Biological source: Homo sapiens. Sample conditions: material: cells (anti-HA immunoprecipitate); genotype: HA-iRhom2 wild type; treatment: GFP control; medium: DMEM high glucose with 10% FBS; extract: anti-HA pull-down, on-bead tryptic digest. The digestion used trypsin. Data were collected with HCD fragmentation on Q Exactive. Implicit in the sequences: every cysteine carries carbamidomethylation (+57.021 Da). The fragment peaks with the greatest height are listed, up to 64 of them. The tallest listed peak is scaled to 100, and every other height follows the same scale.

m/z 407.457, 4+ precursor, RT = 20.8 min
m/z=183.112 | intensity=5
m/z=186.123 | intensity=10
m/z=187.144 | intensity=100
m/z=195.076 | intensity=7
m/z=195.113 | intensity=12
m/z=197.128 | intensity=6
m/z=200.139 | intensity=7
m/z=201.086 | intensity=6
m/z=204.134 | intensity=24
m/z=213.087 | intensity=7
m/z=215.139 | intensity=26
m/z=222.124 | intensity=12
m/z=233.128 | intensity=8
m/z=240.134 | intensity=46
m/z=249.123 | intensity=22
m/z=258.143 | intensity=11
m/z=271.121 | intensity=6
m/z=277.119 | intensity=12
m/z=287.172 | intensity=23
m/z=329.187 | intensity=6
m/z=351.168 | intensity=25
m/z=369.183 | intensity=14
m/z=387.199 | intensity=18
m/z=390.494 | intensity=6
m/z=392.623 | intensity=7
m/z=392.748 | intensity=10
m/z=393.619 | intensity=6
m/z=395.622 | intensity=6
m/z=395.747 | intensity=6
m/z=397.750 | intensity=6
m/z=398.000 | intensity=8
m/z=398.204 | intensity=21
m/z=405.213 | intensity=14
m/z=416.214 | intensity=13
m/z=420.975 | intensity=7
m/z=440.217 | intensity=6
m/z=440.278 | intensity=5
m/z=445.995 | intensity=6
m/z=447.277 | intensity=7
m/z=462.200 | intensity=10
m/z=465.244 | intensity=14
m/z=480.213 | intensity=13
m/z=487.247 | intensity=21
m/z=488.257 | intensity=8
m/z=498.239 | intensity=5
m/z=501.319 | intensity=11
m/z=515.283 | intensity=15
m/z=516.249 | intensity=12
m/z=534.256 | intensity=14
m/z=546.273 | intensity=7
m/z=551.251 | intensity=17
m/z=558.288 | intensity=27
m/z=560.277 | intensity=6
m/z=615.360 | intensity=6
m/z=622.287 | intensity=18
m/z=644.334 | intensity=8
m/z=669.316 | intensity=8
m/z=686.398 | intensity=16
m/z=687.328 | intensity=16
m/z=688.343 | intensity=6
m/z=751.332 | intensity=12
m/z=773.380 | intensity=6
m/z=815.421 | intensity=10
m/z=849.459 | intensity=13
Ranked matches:
#1 TIEKFEKEAAEM(ox)GK, very high, 99%
PTMs: oxidation on M12
Elemental formula: C70H115N17O25S
Theoretical neutral mass: 1625.7971 Da
Explained intensity: 45%
Bond coverage: 8 of 13
Neutral mass: 1625.799 Da
Stretches of unproven order: T1-I2, E3-E6, G13-K14
Fragment assignments:
m/z=183.112 | intensity=5 | ion=?
m/z=186.123 | intensity=10 | ion=y2-H2O
m/z=187.144 | intensity=100 | ion=a2
m/z=195.076 | intensity=7 | ion=?
m/z=195.113 | intensity=12 | ion=?
m/z=197.128 | intensity=6 | ion=b2-H2O
m/z=200.139 | intensity=7 | ion=?
m/z=201.086 | intensity=6 | ion=?
m/z=204.134 | intensity=24 | ion=y2
m/z=213.087 | intensity=7 | ion=?
m/z=215.139 | intensity=26 | ion=b2
m/z=222.124 | intensity=12 | ion=?
m/z=233.128 | intensity=8 | ion=?
m/z=240.134 | intensity=46 | ion=?
m/z=249.123 | intensity=22 | ion=?
m/z=258.143 | intensity=11 | ion=?
m/z=271.121 | intensity=6 | ion=?
m/z=277.119 | intensity=12 | ion=?
m/z=287.172 | intensity=23 | ion=y3-CH4SO
m/z=329.187 | intensity=6 | ion=?
m/z=351.168 | intensity=25 | ion=y3
m/z=369.183 | intensity=14 | ion=?
m/z=387.199 | intensity=18 | ion=?
m/z=390.494 | intensity=6 | ion=?
m/z=392.623 | intensity=7 | ion=?
m/z=392.748 | intensity=10 | ion=?
m/z=393.619 | intensity=6 | ion=?
m/z=395.622 | intensity=6 | ion=?
m/z=395.747 | intensity=6 | ion=?
m/z=397.750 | intensity=6 | ion=?
m/z=398.000 | intensity=8 | ion=?
m/z=398.204 | intensity=21 | ion=?
m/z=405.213 | intensity=14 | ion=EKF internal
m/z=416.214 | intensity=13 | ion=y4-CH4SO
m/z=420.975 | intensity=7 | ion=?
m/z=440.217 | intensity=6 | ion=y8++
m/z=440.278 | intensity=5 | ion=?
m/z=445.995 | intensity=6 | ion=?
m/z=447.277 | intensity=7 | ion=?
m/z=462.200 | intensity=10 | ion=y4-H2O
m/z=465.244 | intensity=14 | ion=?
m/z=480.213 | intensity=13 | ion=y4
m/z=487.247 | intensity=21 | ion=?
m/z=488.257 | intensity=8 | ion=?
m/z=498.239 | intensity=5 | ion=?
m/z=501.319 | intensity=11 | ion=?
m/z=515.283 | intensity=15 | ion=?
m/z=516.249 | intensity=12 | ion=?
m/z=534.256 | intensity=14 | ion=EKFE internal
m/z=546.273 | intensity=7 | ion=?
m/z=551.251 | intensity=17 | ion=y5
m/z=558.288 | intensity=27 | ion=y6-CH4SO
m/z=560.277 | intensity=6 | ion=?
m/z=615.360 | intensity=6 | ion=?
m/z=622.287 | intensity=18 | ion=y6
m/z=644.334 | intensity=8 | ion=?
m/z=669.316 | intensity=8 | ion=?
m/z=686.398 | intensity=16 | ion=?
m/z=687.328 | intensity=16 | ion=y7-CH4SO
m/z=688.343 | intensity=6 | ion=?
m/z=751.332 | intensity=12 | ion=y7
m/z=773.380 | intensity=6 | ion=?
m/z=815.421 | intensity=10 | ion=y8-CH4SO
m/z=849.459 | intensity=13 | ion=?